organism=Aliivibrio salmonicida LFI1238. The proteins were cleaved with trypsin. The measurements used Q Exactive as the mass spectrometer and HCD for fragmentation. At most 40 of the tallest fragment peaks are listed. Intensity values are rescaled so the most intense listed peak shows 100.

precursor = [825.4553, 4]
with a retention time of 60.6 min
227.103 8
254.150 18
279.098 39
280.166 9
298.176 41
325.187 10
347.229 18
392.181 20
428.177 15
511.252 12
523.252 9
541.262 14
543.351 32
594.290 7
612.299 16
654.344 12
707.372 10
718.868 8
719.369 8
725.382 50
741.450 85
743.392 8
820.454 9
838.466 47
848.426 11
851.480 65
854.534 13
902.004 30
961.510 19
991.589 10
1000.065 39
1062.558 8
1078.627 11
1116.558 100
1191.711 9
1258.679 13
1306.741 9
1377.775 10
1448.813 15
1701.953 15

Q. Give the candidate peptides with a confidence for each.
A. LPAGSDLALYDIAPVTPGVAADLSHIPTPVSIK, near certain

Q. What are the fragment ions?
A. 347.229 is y3, 543.351 is y5, 741.450 is y7, 854.534 is y8, 991.589 is y9, 1078.627 is y10, 1191.711 is y11, 1306.741 is y12, 1377.775 is y13, 1448.813 is y14, 1701.953 is y17, 851.480 is y17^2, 902.004 is y18^2, 1000.065 is y20^2, 541.262 is b6, 654.344 is b7, 725.382 is b8, 838.466 is b9, 1116.558 is b11, 523.252 is b6-H2O, 707.372 is b8-H2O, 820.454 is b9-H2O, 254.150 is int. PGV, 279.098 is int. YD, 280.166 is int. PVT-H2O, 298.176 is int. PVT, 325.187 is int. PGVA, 392.181 is int. LYD, 428.177 is int. PAGSD, 511.252 is int. PGVAAD